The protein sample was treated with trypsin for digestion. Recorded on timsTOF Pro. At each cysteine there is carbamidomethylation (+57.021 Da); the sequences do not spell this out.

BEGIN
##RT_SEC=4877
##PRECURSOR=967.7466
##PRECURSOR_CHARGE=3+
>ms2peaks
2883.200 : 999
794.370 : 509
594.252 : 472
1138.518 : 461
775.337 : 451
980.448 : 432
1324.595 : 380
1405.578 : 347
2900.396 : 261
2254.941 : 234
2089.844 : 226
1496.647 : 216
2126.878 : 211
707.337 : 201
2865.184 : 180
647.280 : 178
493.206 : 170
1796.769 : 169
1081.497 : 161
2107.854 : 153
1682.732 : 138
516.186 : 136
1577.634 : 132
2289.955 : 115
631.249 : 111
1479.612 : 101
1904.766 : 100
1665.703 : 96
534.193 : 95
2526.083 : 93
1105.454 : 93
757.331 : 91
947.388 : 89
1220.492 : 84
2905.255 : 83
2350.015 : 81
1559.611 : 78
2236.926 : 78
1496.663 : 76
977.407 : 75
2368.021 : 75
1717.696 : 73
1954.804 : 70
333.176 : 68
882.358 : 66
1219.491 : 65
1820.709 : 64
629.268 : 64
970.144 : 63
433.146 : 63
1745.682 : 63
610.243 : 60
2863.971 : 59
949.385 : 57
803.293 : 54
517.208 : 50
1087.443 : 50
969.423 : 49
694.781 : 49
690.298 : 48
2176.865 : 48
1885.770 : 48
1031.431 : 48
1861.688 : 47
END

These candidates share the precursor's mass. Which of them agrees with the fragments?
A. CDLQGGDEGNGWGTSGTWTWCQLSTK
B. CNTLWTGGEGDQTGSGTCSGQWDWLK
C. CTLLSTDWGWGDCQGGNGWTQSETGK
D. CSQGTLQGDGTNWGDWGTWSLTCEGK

CSQGTLQGDGTNWGDWGTWSLTCEGK, listed as D. Match counts for b and y ions: 2 for A, 1 for B, 0 for C and 27 for D.

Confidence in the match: secure
Fragment annotation:
333.176 y3
433.146 b4
493.206 y4
516.186 b5-H2O
534.193 b5
594.252 y5
629.268 b6-H2O
647.280 b6
707.337 y6
757.331 b7-H2O
775.337 b7
794.370 y7
947.388 b9
980.448 y8
1081.497 y9
1087.443 b11-H2O
1105.454 b11
1138.518 y10
1219.491 b12
1220.492 b12 isotope
1324.595 y11
1405.578 b13
1479.612 y13-NH3
1496.647 y13
1559.611 b15-H2O
1577.634 b15
1665.703 y14-NH3
1682.732 y14
1745.682 b16-H2O
1796.769 y15
1820.709 b17
1904.766 b18-NH3
2089.844 b19-H2O
2107.854 b19
2126.878 y19
2176.865 b20-H2O
2236.926 y20-H2O
2254.941 y20
2289.955 b21-H2O
2350.015 y21-H2O
2368.021 y21
2526.083 y23